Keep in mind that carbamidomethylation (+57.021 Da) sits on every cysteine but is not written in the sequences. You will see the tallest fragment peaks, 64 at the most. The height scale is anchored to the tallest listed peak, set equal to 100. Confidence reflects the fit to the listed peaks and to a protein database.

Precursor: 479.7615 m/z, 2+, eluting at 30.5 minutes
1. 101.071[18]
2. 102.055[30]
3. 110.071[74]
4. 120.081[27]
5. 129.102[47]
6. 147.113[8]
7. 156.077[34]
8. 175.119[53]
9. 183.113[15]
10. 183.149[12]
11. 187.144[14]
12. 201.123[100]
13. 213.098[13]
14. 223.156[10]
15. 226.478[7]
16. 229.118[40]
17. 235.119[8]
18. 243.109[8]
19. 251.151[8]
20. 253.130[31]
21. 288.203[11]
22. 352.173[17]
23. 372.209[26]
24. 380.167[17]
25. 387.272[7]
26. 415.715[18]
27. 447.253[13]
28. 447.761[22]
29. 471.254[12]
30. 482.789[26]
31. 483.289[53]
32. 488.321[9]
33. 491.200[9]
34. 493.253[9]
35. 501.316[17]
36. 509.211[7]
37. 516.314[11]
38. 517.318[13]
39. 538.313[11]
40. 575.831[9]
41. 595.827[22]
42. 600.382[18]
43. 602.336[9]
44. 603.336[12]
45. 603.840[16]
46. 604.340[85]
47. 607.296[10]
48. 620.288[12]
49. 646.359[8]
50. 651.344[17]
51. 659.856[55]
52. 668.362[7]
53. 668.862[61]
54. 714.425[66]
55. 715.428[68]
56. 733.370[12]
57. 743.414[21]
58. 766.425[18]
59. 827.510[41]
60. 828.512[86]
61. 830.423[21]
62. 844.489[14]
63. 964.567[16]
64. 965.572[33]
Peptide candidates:
1. KPLFM(ox)IGH [fairly high]
Elemental formula: C45H71N11O10S
Error: -2.3 ppm
Explained intensity: 16%
Backbone bonds with an ion: 5 of 7
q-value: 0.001
Cleavage: one end was not made by the enzyme
Order taken from the database: F4-I6
Fragment matches:
1. 101.071[18] = ?
2. 102.055[30] = ?
3. 110.071[74] = H immonium
4. 120.081[27] = F immonium
5. 129.102[47] = ?
6. 147.113[8] = ?
7. 156.077[34] = y1
8. 175.119[53] = ?
9. 183.113[15] = ?
10. 183.149[12] = ?
11. 187.144[14] = ?
12. 201.123[100] = ?
13. 213.098[13] = y2
14. 223.156[10] = ?
15. 226.478[7] = ?
16. 229.118[40] = ?
17. 235.119[8] = ?
18. 243.109[8] = ?
19. 251.151[8] = ?
20. 253.130[31] = ?
21. 288.203[11] = ?
22. 352.173[17] = ?
23. 372.209[26] = ?
24. 380.167[17] = ?
25. 387.272[7] = ?
26. 415.715[18] = y7++
27. 447.253[13] = ?
28. 447.761[22] = p-CH4SO++
29. 471.254[12] = p-NH3++
30. 482.789[26] = ?
31. 483.289[53] = ?
32. 488.321[9] = ?
33. 491.200[9] = ?
34. 493.253[9] = ?
35. 501.316[17] = ?
36. 509.211[7] = ?
37. 516.314[11] = ?
38. 517.318[13] = ?
39. 538.313[11] = ?
40. 575.831[9] = ?
41. 595.827[22] = ?
42. 600.382[18] = ?
43. 602.336[9] = ?
44. 603.336[12] = ?
45. 603.840[16] = ?
46. 604.340[85] = ?
47. 607.296[10] = ?
48. 620.288[12] = y5
49. 646.359[8] = ?
50. 651.344[17] = ?
51. 659.856[55] = ?
52. 668.362[7] = ?
53. 668.862[61] = ?
54. 714.425[66] = ?
55. 715.428[68] = ?
56. 733.370[12] = y6
57. 743.414[21] = ?
58. 766.425[18] = y7-CH4SO
59. 827.510[41] = ?
60. 828.512[86] = ?
61. 830.423[21] = y7
62. 844.489[14] = ?
63. 964.567[16] = ?
64. 965.572[33] = ?

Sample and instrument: Digestion enzyme: trypsin. Instrument: Orbitrap Exploris 480 (fragmentation by HCD).